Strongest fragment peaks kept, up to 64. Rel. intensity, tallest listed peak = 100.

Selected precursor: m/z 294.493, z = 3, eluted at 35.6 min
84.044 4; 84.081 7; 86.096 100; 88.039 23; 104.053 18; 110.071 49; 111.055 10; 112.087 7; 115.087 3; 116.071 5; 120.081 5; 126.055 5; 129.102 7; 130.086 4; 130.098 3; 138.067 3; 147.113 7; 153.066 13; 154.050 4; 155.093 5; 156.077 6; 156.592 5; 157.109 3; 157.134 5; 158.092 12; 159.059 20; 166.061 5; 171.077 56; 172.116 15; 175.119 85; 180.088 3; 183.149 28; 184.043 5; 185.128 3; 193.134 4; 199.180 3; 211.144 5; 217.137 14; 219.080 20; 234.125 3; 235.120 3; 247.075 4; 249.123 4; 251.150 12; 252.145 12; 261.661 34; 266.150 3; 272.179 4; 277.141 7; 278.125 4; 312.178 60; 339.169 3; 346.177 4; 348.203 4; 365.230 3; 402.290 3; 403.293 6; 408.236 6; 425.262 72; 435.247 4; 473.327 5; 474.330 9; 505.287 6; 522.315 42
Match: DMLPLHR (high)
Mods: none | Calculated mass: 880.4589 Da | Matched intensity: 67% | Cleavages seen: 5 of 6 | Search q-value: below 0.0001 | Source protein: Rhoptry neck protein 2 (RON2, B6KV60) | Residues the ladder does not order: D1-M2
Labelled peaks: 175.119 y1 +R, 312.178 y2 +H, 156.592 y2²⁺, 425.262 y3 +L, 522.315 y4 +P, 261.661 y4²⁺, 247.075 b2 +DM, 157.109 y1-H2O, 158.092 y1-NH3, 408.236 y3-NH3, 505.287 y4-NH3, 88.039 a1, 219.080 a2, 183.149 int. LP-CO, 211.144 int. LP, 251.150 int. LH, 348.203 int. PLH, 86.096 imm. L/I, 104.053 imm. M, 110.071 imm. H, 112.087 imm. R-NH3

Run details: The sample derives from Toxoplasma gondii ME49. Conditions of this sample: strain: ME49; extract: in-gel tryptic digest. Enzymatic digestion was performed using trypsin. The measurements were made on Orbitrap Eclipse.